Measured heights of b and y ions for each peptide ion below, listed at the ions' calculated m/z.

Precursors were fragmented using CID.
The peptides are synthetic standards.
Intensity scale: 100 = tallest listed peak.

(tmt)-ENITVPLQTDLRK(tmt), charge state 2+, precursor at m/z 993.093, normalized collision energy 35
359.2128 (5)[b(1)+] 376.2757 (12)[y(1)+]
473.2557 (16)[b(2)+] 532.3768 (2)[y(2)+]
586.3398 (16)[b(3)+] 600.3691 (5)[y(8)++]
645.4609 (78)[y(3)+] 649.9033 (3)[y(9)++]
687.3875 (33)[b(4)+] 700.4271 (2)[y(10)++]
756.9692 (3)[y(11)++] 760.4879 (2)[y(4)+]
786.4559 (56)[b(5)+] 805.4592 (8)[b(12)++]
813.9907 (8)[y(12)++] 861.5355 (5)[y(5)+]
883.5087 (1)[b(6)+] 1102.6782 (2)[y(7)+]
1124.6512 (4)[b(8)+] 1199.7310 (100)[y(8)+]
1298.7993 (15)[y(9)+] 1340.7260 (49)[b(10)+]
1399.8470 (20)[y(10)+] 1453.8099 (2)[b(11)+]
1512.9312 (4)[y(11)+] 1609.9111 (7)[b(12)+]
1626.9740 (6)[y(12)+]

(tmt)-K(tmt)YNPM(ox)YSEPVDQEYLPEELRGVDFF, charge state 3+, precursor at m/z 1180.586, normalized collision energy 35
432.7708 (5)[b(3)++] 481.2972 (4)[b(4)++]
554.8149 (6)[b(5)++] 556.2745 (1)[y(9)++]
587.4281 (4)[b(1)+] 604.8010 (8)[y(10)++]
636.3466 (5)[b(6)++] 679.8625 (5)[b(7)++]
740.3726 (4)[y(6)+] 744.3839 (32)[b(8)++]
750.4915 (4)[b(2)+] 792.9103 (5)[b(9)++]
842.4445 (7)[b(10)++] 853.4567 (11)[y(7)+]
864.5344 (20)[b(3)+] 871.4252 (4)[y(14)++]
899.9579 (47)[b(11)++] 928.9387 (2)[y(15)++]
961.5871 (1)[b(4)+] 963.9872 (8)[b(12)++]
982.4993 (9)[y(8)+] 1026.9993 (10)[y(17)++]
1028.5085 (33)[b(13)++] 1091.5206 (3)[y(18)++]
1108.6226 (4)[b(5)+] 1110.0402 (57)[b(14)++]
1111.5419 (14)[y(9)+] 1135.0366 (39)[y(19)++]
1166.5823 (17)[b(15)++] 1208.5946 (100)[y(10)+]
1271.6858 (5)[b(6)+] 1279.6299 (4)[b(17)++]
1321.6787 (20)[y(11)+] 1338.6123 (3)[y(22)++]
1344.1512 (2)[b(18)++] 1358.7179 (4)[b(7)+]
1395.6338 (2)[y(23)++] 1400.6932 (2)[b(19)++]
1478.7438 (4)[b(20)++] 1484.7421 (17)[y(12)+]
1487.7605 (24)[b(8)+] 1556.7887 (2)[b(22)++]
1613.7845 (7)[y(13)+] 1614.3022 (8)[b(23)++]
1683.8816 (2)[b(10)+] 1741.8431 (10)[y(14)+]
1798.9086 (2)[b(11)+] 1856.8701 (8)[y(15)+]

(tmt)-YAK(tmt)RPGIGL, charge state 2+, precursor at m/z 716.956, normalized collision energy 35
393.2336 (23)[b(1)+] 456.2816 (19)[y(5)+]
464.2707 (13)[b(2)+] 485.3240 (6)[y(7)++]
489.3185 (73)[b(4)++] 520.8425 (12)[y(8)++]
537.8448 (3)[b(5)++] 566.3556 (24)[b(6)++]
612.3828 (19)[y(6)+] 622.8976 (40)[b(7)++]
651.4083 (100)[b(8)++] 821.5286 (23)[b(3)+]
969.6407 (19)[y(7)+] 977.6296 (21)[b(4)+]
1040.6777 (41)[y(8)+]

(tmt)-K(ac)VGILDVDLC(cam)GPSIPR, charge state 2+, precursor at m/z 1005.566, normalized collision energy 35
385.2558 (1)[y(3)+] 400.2757 (36)[b(1)+]
472.2878 (1)[y(4)+] 499.3441 (20)[b(2)+]
556.3656 (20)[b(3)+] 557.2897 (3)[y(10)++]
569.3406 (4)[y(5)+] 626.3621 (8)[y(6)+]
669.4497 (26)[b(4)+] 782.5338 (17)[b(5)+]
786.3927 (8)[y(7)+] 897.5607 (67)[b(6)+]
899.4767 (100)[y(8)+] 996.6291 (10)[b(7)+]
1014.5037 (10)[y(9)+] 1111.6560 (61)[b(8)+]
1113.5721 (63)[y(10)+] 1224.7401 (8)[b(9)+]
1228.5990 (23)[y(11)+] 1341.6831 (27)[y(12)+]
1384.7708 (6)[b(10)+] 1441.7922 (5)[b(11)+]
1454.7672 (6)[y(13)+] 1511.7887 (33)[y(14)+]
1610.8571 (29)[y(15)+] 1625.8770 (2)[b(13)+]
1738.9611 (3)[b(14)+] 1836.0138 (1)[b(15)+]

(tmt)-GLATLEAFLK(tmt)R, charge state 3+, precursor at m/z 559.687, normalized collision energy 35
175.1190 (7)[y(1)+] 266.6920 (1)[y(2)++]
287.1917 (5)[b(1)+] 323.2341 (2)[y(3)++]
396.7683 (3)[y(4)++] 400.2757 (7)[b(2)+]
432.2869 (100)[y(5)++] 471.3128 (15)[b(3)+]
496.8082 (3)[y(6)++] 532.3768 (4)[y(2)+]
553.3502 (2)[y(7)++] 572.3605 (20)[b(4)+]
603.8740 (7)[y(8)++] 639.3926 (14)[y(9)++]
645.4609 (3)[y(3)+] 685.4446 (19)[b(5)+]
695.9346 (10)[y(10)++] 751.9709 (68)[b(10)++]
792.5293 (4)[y(4)+] 814.4872 (50)[b(6)+]
863.5665 (5)[y(5)+] 885.5243 (16)[b(7)+]
992.6090 (3)[y(6)+] 1032.5928 (6)[b(8)+]
1105.6931 (1)[y(7)+] 1145.6768 (2)[b(9)+]
1206.7407 (1)[y(8)+]

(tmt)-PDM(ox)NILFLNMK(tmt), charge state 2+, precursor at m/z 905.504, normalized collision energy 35
376.2757 (25)[y(1)+] 442.2499 (100)[b(2)+]
621.3591 (50)[y(3)+] 734.4432 (50)[y(4)+]
881.5116 (50)[y(5)+] 994.5957 (50)[y(6)+]
1368.7581 (25)[y(9)+]

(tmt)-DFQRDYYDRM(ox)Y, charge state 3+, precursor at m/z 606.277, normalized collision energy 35
182.0812 (1)[y(1)+] 329.1166 (2)[y(2)+]
345.1971 (36)[b(1)+] 388.7163 (14)[b(4)++]
446.2297 (58)[b(5)++] 485.2177 (32)[y(3)+]
492.2656 (7)[b(2)+] 527.7614 (5)[b(6)++]
600.2446 (1)[y(4)+] 609.2931 (6)[b(7)++]
620.3242 (7)[b(3)+] 663.2826 (1)[y(9)++]
666.8065 (100)[b(8)++] 736.8168 (53)[y(10)++]
744.8571 (13)[b(9)++] 763.3079 (11)[y(5)+]
818.3748 (1)[b(10)++] 891.4522 (1)[b(5)+]
926.3713 (12)[y(6)+] 1041.3982 (4)[y(7)+]
1054.5155 (4)[b(6)+]

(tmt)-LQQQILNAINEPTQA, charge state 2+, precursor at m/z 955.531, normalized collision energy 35
319.1612 (1)[y(3)+] 343.2543 (1)[b(1)+]
416.2140 (59)[y(4)+] 471.3128 (2)[b(2)+]
545.2566 (9)[y(5)+] 599.3714 (3)[b(3)+]
659.2995 (30)[y(6)+] 727.4300 (12)[b(4)+]
772.3835 (16)[y(7)+] 840.5141 (43)[b(5)+]
843.4207 (13)[y(8)+] 953.5981 (2)[b(6)+]
1067.6411 (27)[b(7)+] 1070.5476 (14)[y(10)+]
1138.6782 (34)[b(8)+] 1183.6317 (3)[y(11)+]
1251.7622 (93)[b(9)+] 1311.6903 (1)[y(12)+]
1365.8052 (28)[b(10)+] 1494.8478 (100)[b(11)+]
1567.8075 (3)[y(14)+] 1692.9482 (3)[b(13)+]

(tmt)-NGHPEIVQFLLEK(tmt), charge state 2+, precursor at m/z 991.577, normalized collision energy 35
344.2131 (8)[b(1)+] 376.2757 (19)[y(1)+]
401.2346 (13)[b(2)+] 488.7743 (2)[b(7)++]
505.3183 (12)[y(2)+] 538.2935 (51)[b(3)+]
552.8036 (5)[b(8)++] 618.4024 (17)[y(3)+]
626.3378 (5)[b(9)++] 635.3463 (2)[b(4)+]
682.8798 (3)[b(10)++] 722.9343 (1)[y(10)++]
731.4865 (18)[y(4)+] 764.3889 (14)[b(5)+]
791.4637 (2)[y(11)++] 803.9432 (2)[b(12)++]
819.9745 (3)[y(12)++] 877.4730 (20)[b(6)+]
878.5549 (18)[y(5)+] 976.5413 (11)[b(7)+]
1006.6135 (10)[y(6)+] 1104.6000 (12)[b(8)+]
1105.6819 (23)[y(7)+] 1218.7659 (11)[y(8)+]
1251.6683 (9)[b(9)+] 1347.8085 (7)[y(9)+]
1364.7524 (10)[b(10)+] 1444.8613 (100)[y(10)+]
1477.8364 (9)[b(11)+] 1581.9202 (2)[y(11)+]
1606.8790 (12)[b(12)+] 1638.9417 (4)[y(12)+]